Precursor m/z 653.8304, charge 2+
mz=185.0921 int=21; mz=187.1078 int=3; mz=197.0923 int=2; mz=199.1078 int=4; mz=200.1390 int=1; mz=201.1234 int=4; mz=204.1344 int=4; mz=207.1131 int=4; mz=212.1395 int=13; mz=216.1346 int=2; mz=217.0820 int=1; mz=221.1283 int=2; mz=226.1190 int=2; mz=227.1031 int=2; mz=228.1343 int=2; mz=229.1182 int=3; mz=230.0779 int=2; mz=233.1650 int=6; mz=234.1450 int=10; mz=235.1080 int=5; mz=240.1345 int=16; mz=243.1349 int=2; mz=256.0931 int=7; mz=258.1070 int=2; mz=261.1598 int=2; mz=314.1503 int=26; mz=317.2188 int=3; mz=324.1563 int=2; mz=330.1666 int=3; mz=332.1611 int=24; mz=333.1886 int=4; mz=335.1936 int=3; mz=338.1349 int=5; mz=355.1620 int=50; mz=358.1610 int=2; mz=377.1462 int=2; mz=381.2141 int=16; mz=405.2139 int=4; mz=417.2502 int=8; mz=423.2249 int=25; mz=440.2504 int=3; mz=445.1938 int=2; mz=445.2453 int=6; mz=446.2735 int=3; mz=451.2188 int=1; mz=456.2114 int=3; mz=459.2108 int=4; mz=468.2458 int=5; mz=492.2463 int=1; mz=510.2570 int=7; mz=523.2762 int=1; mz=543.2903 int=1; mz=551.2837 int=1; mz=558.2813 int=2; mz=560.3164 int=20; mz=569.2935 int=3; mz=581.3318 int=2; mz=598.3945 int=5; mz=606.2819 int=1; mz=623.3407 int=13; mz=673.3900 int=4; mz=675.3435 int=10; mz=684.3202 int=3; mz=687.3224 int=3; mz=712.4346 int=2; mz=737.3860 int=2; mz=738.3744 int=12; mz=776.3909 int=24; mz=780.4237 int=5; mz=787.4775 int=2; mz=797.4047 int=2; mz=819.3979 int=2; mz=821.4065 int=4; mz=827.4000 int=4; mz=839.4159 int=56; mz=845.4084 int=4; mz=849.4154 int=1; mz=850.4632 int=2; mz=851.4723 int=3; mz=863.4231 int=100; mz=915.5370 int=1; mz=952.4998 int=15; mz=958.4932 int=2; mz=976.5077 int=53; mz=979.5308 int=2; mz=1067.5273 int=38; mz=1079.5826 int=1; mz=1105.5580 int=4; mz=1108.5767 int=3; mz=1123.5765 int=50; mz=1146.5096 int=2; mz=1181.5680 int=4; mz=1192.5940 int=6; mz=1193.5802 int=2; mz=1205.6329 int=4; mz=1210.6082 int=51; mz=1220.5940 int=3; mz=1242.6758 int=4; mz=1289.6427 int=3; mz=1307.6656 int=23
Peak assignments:
- a2, 212.1395
- y2-18, 216.1346
- y2, 234.1450
- b2, 240.1345
- internal-DIT, 330.1666
- b3-17, 338.1349
- b3, 355.1620
- internal-DLE, 358.1610
- y3, 381.2141
- a4, 440.2504
- internal-DITD, 445.1938
- b4-17, 451.2188
- internal-TDLE, 459.2108
- b4, 468.2458
- y4-18, 492.2463
- y4, 510.2570
- b5-18, 551.2837
- b5, 569.2935
- y5, 623.3407
- b6, 684.3202
- y6, 738.3744
- b7, 797.4047
- y7-18, 821.4065
- y7, 839.4159
- y8, 952.4998
- y9, 1067.5273
- y10, 1181.5680
Matches: {"[+26.0157]-VNDITDLEFSK": "80%"}
Neutral mass: 1305.646 Da

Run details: Organism(s): Saccharomyces cerevisiae. Conditions of this sample: material: affinity pull-down eluate. Enzyme used for proteolysis: trypsin. Tandem mass spectra were obtained on Orbitrap Fusion Lumos. Fragments with a clear isotope pattern were recalculated as singly charged ions.